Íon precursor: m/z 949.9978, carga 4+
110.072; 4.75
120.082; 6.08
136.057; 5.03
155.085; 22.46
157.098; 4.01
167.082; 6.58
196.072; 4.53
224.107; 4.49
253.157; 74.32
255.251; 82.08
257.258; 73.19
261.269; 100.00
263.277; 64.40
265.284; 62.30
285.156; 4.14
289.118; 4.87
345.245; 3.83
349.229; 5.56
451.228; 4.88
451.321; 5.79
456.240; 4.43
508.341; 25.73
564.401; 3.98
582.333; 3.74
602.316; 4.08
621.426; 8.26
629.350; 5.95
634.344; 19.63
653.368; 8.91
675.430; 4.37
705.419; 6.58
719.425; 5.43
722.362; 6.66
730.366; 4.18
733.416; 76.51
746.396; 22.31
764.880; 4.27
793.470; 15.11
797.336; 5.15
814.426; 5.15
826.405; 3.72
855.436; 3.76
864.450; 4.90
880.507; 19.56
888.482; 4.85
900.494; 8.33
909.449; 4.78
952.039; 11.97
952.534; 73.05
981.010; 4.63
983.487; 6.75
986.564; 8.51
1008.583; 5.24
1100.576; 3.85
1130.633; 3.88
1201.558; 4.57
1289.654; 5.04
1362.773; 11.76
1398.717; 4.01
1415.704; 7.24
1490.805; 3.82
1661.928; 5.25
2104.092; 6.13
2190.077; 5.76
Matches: {"[TMTpro]-GGSQVPGVDTSSTSLGTGSVEVQGPSLQSGDIGK[TMTpro]": "probable, 90%"}
PTMs: a TMTpro tag on the N-terminus and a TMTpro tag on K34
Share of listed intensity explained: 24%
Backbone bonds with an ion: 13 of 33
Neutral mass: 3795.962 Da
What each peak is: {"451.32": "y1+", "508.34": "y2+", "621.43": "y3+", "793.47": "y5+", "880.51": "y6+", "1008.58": "y7+", "653.37": "y10++", "1362.77": "y11+", "1490.81": "y12+", "634.34": "b4+", "733.42": "b5+", "986.56": "b8+", "1289.65": "b11+", "719.43": "y4-NH3+", "900.49": "y15-H2O++", "2190.08": "b21-H2O+", "705.42": "a5+", "285.16": "int(VQG)"}

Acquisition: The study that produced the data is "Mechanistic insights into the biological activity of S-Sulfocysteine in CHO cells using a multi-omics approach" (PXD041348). Origin (species): Cricetulus griseus. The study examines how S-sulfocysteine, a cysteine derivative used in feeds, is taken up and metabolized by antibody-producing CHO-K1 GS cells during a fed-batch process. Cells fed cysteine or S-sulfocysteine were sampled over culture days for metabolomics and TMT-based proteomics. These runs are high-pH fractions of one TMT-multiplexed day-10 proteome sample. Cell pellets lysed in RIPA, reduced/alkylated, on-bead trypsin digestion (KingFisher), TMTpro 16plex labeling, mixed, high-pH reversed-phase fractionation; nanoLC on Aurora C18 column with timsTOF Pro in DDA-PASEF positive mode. Experimental condition: run type: fraction series; strain: CHO-K1 GS; material: cells; extract: tryptic peptides, high pH reversed-phase fraction; fraction: fraction 3. The digesting enzyme was trypsin. What were the spectra measured on? timsTOF Pro.